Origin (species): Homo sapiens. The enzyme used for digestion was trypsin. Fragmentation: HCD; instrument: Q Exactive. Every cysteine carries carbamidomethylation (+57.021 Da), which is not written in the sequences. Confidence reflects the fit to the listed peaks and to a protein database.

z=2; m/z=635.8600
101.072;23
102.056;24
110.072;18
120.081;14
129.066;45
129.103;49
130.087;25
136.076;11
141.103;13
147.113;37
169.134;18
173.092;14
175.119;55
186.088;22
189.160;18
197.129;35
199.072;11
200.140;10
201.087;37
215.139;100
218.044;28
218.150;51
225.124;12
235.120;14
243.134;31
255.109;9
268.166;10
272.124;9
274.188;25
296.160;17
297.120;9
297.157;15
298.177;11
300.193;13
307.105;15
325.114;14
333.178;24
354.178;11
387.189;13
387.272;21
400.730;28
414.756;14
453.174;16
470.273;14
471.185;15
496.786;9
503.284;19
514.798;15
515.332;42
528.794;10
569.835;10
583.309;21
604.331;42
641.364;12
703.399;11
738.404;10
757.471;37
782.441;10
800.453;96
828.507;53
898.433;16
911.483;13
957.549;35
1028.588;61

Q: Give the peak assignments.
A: y1 (175.119) | y2 (274.188) | y3 (387.272) | y4 (515.332) | y5 (757.471) | y6 (828.507) | y6^2 (414.756) | y7 (957.549) | y8 (1028.588) | y8^2 (514.798) | b2 (243.134) | y7-H2O^2 (470.273) | b2-H2O (225.124) | b3-H2O (296.160) | a1 (102.056) | a2 (215.139) | int. AEA (272.124) | Imm-Q (101.072)

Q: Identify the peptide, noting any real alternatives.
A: EIAEAK[GG]QIVR [very high, 99%]

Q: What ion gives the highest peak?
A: For m/z 215.139, the assignment is a2: the first 2 residues (EI), charge 1+, minus CO.

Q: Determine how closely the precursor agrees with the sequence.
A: Error in ppm: +1.1 (calculated m/z 635.8593).

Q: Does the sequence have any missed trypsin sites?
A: None were missed.